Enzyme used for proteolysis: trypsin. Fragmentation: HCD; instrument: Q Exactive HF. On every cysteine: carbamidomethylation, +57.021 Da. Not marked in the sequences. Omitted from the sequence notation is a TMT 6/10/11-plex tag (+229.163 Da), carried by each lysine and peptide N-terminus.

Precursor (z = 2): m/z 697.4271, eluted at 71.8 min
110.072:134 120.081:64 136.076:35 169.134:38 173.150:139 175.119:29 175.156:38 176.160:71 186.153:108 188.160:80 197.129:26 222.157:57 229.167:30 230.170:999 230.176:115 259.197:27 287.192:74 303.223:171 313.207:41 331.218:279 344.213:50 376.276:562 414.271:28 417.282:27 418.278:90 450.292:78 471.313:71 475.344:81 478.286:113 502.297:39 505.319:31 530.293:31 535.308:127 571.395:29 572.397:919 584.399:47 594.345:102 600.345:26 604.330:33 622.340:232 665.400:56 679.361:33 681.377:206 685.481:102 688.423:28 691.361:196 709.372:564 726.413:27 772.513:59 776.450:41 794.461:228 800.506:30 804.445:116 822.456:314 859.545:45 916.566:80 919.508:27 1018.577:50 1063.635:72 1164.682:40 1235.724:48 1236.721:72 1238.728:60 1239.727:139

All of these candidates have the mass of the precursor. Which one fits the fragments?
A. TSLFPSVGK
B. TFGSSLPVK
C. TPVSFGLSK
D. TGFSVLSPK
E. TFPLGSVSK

B, TFGSSLPVK.

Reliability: very high
Interpreted peaks:
120.08	F immonium
169.13	internal PV-CO
197.13	internal PV
230.17	intact tag
303.22	a1
331.22	b1
376.28	y1
450.29	a2
475.34	y2
478.29	b2
535.31	b3
572.40	y3
594.35	a4
604.33	b4-H2O
622.34	b4
681.38	a5
685.48	y4
688.42	precursor-H2O++
691.36	b5-H2O
709.37	b5
772.51	y5
794.46	a6
804.45	b6-H2O
822.46	b6
859.55	y6
916.57	y7
919.51	b7
1018.58	b8
1063.64	y8